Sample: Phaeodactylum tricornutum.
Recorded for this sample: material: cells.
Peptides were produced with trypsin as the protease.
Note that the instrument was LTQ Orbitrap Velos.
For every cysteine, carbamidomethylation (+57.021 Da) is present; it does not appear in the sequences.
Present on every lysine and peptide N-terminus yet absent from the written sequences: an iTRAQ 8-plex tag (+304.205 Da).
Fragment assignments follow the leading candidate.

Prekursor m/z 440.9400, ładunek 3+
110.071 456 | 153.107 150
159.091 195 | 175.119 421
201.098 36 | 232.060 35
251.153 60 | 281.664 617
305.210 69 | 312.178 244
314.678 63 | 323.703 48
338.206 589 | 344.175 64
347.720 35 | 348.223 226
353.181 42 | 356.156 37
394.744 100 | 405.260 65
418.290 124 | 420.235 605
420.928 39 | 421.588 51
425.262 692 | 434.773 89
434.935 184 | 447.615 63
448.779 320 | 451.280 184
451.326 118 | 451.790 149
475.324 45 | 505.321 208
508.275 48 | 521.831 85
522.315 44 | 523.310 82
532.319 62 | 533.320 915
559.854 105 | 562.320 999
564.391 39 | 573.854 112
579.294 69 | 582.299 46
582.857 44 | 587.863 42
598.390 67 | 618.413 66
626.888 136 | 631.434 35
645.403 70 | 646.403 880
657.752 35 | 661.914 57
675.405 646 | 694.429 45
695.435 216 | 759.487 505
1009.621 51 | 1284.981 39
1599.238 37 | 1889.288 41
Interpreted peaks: y1 +R = 175.12; y2 +H = 312.18; y3 +L = 425.26; y4 +H = 562.32; y4^2+ = 281.66; y5 +L = 675.41; y5^2+ = 338.21; y6^2+ +I = 394.74; b1 +D = 420.24; b2 +L = 533.32; b3 +I = 646.40; b4 +L = 759.49; b5^2+ +H = 448.78; b6^2+ +L = 505.32; b7^2+ +H = 573.85; a3 = 618.41; parent-18^3+ = 434.94; Imm-H = 110.07; cleaved tag = 305.21
Matches:
- DLILHLHR (prob. 99%)
Modifications: only the fixed ones
Chemical formula: C53[13C]7H101N18[15N]O14
Calculated monoisotopic mass: 1319.7981 Da
Explained intensity: 72%
Backbone bonds with an ion: 7 of 7
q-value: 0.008
Protein match: Ribulose bisphosphate carboxylase large chain (rbcL, Q9TK52)
Location: 291-298
Observed mass: 1319.798 Da